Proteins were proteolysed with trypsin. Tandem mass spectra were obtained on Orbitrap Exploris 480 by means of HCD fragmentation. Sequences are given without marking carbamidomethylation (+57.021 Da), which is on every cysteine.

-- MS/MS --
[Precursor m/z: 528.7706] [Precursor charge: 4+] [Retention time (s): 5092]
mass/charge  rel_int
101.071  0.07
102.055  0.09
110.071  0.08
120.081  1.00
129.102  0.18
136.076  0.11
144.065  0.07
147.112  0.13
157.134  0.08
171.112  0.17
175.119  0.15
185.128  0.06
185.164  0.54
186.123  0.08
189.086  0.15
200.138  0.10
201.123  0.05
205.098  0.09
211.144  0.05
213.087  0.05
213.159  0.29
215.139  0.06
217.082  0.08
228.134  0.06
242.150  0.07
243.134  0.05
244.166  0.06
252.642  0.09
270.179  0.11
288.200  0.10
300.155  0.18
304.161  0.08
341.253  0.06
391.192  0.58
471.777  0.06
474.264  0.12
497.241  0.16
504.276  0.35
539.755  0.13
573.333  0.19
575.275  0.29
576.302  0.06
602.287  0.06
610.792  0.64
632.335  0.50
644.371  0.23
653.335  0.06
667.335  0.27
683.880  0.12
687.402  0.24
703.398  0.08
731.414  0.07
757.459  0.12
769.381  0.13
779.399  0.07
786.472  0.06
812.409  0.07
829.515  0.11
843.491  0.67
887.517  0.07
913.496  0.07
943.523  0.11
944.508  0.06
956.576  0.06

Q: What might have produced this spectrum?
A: QRPDPAFHEAALFGAISER
Match confidence: 99%
Other possibilities: none in contention

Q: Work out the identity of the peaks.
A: 101.071 = a1, 102.055 = imm E, 110.071 = imm H, 120.081 = imm F, 157.134 = int(AL-CO), 175.119 = y1, 185.128 = int(AL), 189.086 = int(SE-CO), 201.123 = int(IS), 205.098 = int(FG), 213.087 = int(PD), 217.082 = int(SE), 242.150 = int(GAI), 252.642 = y4 2+, 304.161 = y2, 391.192 = y3, 497.241 = b4, 504.276 = y4, 539.755 = b9 2+, 575.275 = b10 2+, 610.792 = b11 2+, 632.335 = y6, 667.335 = b12 2+, 769.381 = b14 2+, 779.399 = y7, 812.409 = b7
Further peaks fit a co-eluting peptide: LGELAVADLR, charge 2, m/z 528.80; its peaks: 171.112 = b2, 288.200 = y2, 300.155 = b3, 474.264 = y4, 573.333 = y5, 644.371 = y6, 757.459 = y7, 943.523 = y9